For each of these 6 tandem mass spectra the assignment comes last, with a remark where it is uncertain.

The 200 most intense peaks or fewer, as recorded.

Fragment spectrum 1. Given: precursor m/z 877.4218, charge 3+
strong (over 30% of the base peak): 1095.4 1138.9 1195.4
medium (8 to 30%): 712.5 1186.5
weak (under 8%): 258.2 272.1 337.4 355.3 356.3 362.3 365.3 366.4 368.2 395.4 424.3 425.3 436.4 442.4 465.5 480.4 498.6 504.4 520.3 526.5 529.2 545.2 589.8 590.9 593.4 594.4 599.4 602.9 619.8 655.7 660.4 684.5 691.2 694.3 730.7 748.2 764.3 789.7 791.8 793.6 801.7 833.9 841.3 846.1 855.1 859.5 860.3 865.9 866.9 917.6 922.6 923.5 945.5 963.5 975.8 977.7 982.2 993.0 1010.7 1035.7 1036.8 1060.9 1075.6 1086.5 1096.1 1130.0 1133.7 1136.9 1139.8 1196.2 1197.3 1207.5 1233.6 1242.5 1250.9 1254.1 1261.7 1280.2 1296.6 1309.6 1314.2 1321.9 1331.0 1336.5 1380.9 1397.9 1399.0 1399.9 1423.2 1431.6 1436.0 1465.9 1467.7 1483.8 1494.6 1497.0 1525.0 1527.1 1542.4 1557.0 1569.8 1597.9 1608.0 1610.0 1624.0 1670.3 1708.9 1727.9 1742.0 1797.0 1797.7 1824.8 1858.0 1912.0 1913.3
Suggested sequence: LQISPEETEEMANTLESILDFAK plus a sodium ion in place of a proton (+21.982 Da), site not determined (prob. 90%)
Annotation: 1195.4 [y21^2+], 1138.9 [y20^2+], 1095.4 [y19^2+], 1186.5 [y21-H2O^2+], 1250.9 [y11], 922.6 [y8], 1035.7 [y9], 793.6 [y7], 855.1 [b15^2+], 1136.9 [y10], 1133.7 [b20^2+], 923.5 [y8 M+1], 846.1 [b15-H2O^2+], 789.7 [b14-H2O^2+], 1036.8 [y9 M+1]

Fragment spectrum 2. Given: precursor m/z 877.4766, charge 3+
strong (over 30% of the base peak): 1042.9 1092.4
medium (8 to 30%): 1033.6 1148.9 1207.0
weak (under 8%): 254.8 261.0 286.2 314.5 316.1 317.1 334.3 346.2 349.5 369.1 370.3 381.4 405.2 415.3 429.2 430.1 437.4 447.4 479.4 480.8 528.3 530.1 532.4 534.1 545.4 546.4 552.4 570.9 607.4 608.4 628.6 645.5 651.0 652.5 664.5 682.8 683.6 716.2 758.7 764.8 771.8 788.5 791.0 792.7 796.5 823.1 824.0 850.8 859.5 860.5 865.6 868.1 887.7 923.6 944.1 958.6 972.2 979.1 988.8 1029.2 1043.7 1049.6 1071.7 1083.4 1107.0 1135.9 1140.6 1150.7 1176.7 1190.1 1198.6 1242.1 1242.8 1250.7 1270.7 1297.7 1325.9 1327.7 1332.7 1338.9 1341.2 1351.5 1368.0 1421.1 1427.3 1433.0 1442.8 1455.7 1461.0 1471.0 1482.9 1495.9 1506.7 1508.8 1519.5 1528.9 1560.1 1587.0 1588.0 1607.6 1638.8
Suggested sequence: FSVIVPTYNSEKYITELLNSLAK selected as M+1 (prob. 85%); FSVIVPTYN[+0.9840]SEKYITELLNSLAK (prob. 15%)
The 1 Da shift has two readings: isotope or deamidation.
Annotation, taking the likeliest candidate: 1042.9 [y18^2+], 1092.4 [y19^2+], 1148.9 [y20^2+], 1207.0 [b21^2+], 1033.6 [y18-H2O^2+], 1083.4 [y19-H2O^2+], 988.8 [y9], 1107.0 [b19^2+], 447.4 [b4], 887.7 [y8]

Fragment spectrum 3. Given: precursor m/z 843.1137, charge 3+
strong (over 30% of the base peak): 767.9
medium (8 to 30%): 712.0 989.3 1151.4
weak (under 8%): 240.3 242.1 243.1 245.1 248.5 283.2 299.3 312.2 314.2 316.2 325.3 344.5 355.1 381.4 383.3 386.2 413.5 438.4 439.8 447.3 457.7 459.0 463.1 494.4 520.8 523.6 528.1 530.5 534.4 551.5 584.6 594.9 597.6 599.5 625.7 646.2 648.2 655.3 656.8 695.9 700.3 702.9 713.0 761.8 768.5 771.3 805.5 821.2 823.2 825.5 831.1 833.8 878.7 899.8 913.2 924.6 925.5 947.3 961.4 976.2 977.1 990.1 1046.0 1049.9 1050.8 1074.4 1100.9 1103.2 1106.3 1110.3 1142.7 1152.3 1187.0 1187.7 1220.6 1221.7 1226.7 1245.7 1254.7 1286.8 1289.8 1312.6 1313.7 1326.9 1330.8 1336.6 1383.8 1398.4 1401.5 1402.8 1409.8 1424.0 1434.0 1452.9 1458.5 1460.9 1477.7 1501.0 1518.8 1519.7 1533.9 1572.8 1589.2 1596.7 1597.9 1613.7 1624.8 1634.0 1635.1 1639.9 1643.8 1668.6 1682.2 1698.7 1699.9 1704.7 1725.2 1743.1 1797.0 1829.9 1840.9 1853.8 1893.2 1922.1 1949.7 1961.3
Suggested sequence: LLPNIPHVAIFDTAFHQTMPEK[+8.0142] (prob. 75%); something unlisted (prob. 25%)
Annotation: 767.9 [y20^3+], 989.3 [y17^2+], 1151.4 [y20^2+], 768.5 [b7-NH3], 1046.0 [y18^2+], 1074.4 [b19^2+], 805.5 [y21^3+], 825.5 [b15^2+]

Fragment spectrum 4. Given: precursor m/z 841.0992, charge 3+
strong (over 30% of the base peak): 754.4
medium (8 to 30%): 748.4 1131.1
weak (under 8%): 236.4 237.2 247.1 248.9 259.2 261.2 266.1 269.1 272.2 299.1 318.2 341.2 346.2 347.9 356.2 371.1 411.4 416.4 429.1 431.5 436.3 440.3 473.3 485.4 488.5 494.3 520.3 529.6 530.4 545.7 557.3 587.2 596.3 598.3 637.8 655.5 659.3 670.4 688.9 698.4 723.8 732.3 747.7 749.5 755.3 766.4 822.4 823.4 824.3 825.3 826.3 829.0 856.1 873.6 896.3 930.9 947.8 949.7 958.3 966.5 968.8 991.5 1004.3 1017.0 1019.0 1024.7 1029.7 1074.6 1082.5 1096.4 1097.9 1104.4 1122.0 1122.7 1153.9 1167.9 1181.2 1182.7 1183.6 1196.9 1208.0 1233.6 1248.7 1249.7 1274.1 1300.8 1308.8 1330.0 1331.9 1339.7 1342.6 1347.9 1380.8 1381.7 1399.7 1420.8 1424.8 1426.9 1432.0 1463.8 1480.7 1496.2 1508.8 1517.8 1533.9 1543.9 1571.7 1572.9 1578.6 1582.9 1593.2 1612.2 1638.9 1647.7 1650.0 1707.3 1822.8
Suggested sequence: FIPMTADGELNIEDIK[+8.0142]QTINDK[+8.0142] (prob. 90%)
Annotation: 754.4 [y20^3+], 1131.1 [y20^2+], 748.4 [a7 or y20-H2O^3+], 1017.0 [y18^2+], 930.9 [y16^2+], 966.5 [y17^2+]

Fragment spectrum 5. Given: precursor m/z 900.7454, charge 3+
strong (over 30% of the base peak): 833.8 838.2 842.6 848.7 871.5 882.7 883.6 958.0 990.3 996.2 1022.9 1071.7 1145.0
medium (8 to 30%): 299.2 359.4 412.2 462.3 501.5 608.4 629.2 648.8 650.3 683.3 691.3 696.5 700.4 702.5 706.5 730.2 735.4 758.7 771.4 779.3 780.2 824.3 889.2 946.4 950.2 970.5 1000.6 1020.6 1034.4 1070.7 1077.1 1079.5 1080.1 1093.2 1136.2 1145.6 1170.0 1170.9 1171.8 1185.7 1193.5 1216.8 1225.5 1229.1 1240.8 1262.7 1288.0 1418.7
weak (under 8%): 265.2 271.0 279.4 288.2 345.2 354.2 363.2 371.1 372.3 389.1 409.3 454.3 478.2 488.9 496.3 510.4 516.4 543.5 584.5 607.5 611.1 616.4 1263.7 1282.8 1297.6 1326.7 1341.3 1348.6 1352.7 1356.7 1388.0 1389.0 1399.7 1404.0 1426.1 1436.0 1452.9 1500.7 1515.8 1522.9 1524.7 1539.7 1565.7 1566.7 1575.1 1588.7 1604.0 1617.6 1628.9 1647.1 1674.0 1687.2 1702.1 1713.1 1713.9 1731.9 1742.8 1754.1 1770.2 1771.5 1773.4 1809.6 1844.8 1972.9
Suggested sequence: LNALMGTGGLQQC[+57.0215]GNSQNC[+57.0215]VNAC[+57.0215]PK[+8.0142] (prob. 45%); something unlisted (prob. 55%)
Annotation: 1145.0 [y21^2+ or b22^2+], 1079.5 [y20^2+], 1136.2 [b22-H2O^2+ or y21-H2O^2+], 1185.7 [y10], 683.3 [b7-H2O], 1000.6 [y18^2+], 696.5 [y6], 970.5 [y8], 758.7 [y13^2+ or b15^2+], 1225.5 [b23^2+], 650.3 [y11^2+], 412.2 [y3 or b4], 299.2 [b3], 1326.7 [b13-H2O], 543.5 [b5], 1356.7 [y12], 1515.8 [b15], 271.0 [a3], 1844.8 [b18]

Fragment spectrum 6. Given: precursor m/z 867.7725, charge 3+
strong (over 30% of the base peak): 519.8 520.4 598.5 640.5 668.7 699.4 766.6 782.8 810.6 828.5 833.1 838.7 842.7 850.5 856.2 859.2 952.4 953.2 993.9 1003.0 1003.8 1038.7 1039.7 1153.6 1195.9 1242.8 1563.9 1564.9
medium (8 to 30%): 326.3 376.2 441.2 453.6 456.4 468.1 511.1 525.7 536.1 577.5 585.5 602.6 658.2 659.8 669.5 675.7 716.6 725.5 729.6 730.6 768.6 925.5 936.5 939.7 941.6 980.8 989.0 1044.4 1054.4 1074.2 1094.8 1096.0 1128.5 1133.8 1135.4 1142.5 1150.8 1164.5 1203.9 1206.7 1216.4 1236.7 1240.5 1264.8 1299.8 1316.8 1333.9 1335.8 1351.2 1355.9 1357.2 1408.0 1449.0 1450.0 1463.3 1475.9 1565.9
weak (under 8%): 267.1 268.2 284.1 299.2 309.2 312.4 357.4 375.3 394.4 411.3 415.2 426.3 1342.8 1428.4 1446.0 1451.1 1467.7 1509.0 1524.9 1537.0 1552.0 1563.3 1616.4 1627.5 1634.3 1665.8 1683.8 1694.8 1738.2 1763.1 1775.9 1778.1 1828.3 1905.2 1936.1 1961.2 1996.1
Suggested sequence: NVDGVHLSLDVDALDPLETPGTGTR[+10.0083] (prob. 75%); NVDGVHLSLDVDAIDPLETPGTGTR[+10.0083] (prob. 10%)
I/L variants: identical fragment masses.
Annotation, taking the likeliest candidate: 1003.0 [b19^2+], 598.5 [y6], 782.8 [b15^2+], 1038.7 [y10], 699.4 [y7], 1153.6 [y11], 828.5 [y8], 952.4 [b18^2+], 668.7 [b13^2+], 1563.9 [b15], 941.6 [y9], 577.5 [y11^2+], 1449.0 [b14], 1264.8 [b12], 1335.8 [b13], 326.3 [y3-NH3], 426.3 [y4-H2O], 1552.0 [y15]

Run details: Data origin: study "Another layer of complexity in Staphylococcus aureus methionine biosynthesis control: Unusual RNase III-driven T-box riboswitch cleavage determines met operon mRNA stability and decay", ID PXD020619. Organism of origin: Staphylococcus aureus subsp. aureus str. Newman. Protease used: trypsin. Fragments were measured at unit resolution, so match them within 0.5 m/z.